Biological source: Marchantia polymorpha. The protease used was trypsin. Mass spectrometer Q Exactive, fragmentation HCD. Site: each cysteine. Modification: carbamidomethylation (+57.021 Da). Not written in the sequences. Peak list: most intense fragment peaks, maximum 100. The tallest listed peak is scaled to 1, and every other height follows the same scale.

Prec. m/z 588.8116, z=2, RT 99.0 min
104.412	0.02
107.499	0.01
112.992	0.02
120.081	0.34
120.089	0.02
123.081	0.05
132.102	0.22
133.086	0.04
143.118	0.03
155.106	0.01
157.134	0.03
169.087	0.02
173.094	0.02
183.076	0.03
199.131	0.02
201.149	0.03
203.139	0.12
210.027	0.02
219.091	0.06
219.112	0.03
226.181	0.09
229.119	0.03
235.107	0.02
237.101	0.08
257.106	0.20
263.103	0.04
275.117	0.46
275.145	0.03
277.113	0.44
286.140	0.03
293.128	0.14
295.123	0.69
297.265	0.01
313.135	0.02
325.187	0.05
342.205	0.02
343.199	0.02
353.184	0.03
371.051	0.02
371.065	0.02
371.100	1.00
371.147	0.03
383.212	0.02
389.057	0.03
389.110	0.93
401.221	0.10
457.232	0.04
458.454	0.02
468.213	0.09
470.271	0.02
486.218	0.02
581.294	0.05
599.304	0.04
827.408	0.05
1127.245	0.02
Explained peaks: y(1) (132.102); y(2) (203.139); b(5) (486.218); b(6) (599.304); b(8) (827.408); b(2)-H2O (183.076); b(4)-H2O (353.184); b(5)-H2O (468.213); b(6)-H2O (581.294); a(2) (173.094); immonium F (120.081)
Match: EAGIDLLDFAI, 0.99
PTMs: none | Elemental formula: C54H85N11O18 | Theoretical neutral mass: 1175.6074 Da | Mass error: +1.1 ppm | Backbone bonds with an ion: 5 of 10 | Protein: Large ribosomal subunit protein bL28c (AXG93_2651s1160, A0A176WLG6) | Taxon: Marchantia polymorpha | Order taken from the database: E1-D5, L7-D8